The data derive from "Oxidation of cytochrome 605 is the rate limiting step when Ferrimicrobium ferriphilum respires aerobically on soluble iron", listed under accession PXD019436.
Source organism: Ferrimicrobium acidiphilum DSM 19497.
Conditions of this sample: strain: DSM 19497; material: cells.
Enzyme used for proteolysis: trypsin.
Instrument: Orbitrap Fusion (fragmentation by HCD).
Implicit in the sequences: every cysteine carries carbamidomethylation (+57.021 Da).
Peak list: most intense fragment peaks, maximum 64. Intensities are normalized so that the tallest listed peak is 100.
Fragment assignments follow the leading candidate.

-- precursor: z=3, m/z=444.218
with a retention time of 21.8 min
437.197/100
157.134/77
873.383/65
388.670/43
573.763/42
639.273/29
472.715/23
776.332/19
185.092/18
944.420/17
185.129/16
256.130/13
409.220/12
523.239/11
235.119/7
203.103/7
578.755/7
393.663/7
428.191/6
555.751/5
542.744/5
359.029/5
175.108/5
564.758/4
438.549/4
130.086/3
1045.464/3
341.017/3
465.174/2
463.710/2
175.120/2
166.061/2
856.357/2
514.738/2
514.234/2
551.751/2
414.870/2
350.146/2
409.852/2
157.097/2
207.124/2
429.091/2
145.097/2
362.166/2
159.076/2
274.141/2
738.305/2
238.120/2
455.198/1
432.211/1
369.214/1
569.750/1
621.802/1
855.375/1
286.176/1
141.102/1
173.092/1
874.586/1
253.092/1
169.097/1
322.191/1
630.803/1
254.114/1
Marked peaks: 175.120 = y1 +R | 322.191 = y2 +F | 409.220 = y3 +S | 639.273 = y5 +DD | 776.332 = y6 +H | 388.670 = y6^2 | 873.383 = y7 +P | 437.197 = y7^2 | 944.420 = y8 +A | 472.715 = y8^2 | 1045.464 = y9 +T | 523.239 = y9^2 | 573.763 = y10^2 +T | 185.129 = b2 +AI | 286.176 = b3 +T | 254.114 = y4-17^2 | 855.375 = y7-18 | 856.357 = y7-17 | 428.191 = y7-18^2 | 463.710 = y8-18^2 | 514.234 = y9-18^2 | 564.758 = y10-18^2 | 369.214 = b4-18 | 157.134 = a2 | 141.102 = int. AP-28 | 145.097 = int. TA-28 | 169.097 = int. AP | 173.092 = int. TA | 175.108 = int. TT-28 | 185.092 = int. TT-18 | 203.103 = int. TT | 207.124 = int. PH-28 | 235.119 = int. PH | 253.092 = int. HD | 256.130 = int. TTA-18 | 274.141 = int. TTA | 350.146 = int. PHD | 465.174 = int. PHDD | 514.738 = y9-18^2 13C
Top candidate: AITTAPHDDSFR, 0.99
Monoisotopic mass: 1329.6313 Da
Bonds covered: 9 of 11
Protein: Lipoprotein (FEAC_01830, A0A0D8FYD6)
Residues: 44-55
Protein's organism: Ferrimicrobium acidiphilum
Order not fixed by the main ion series: A1-I2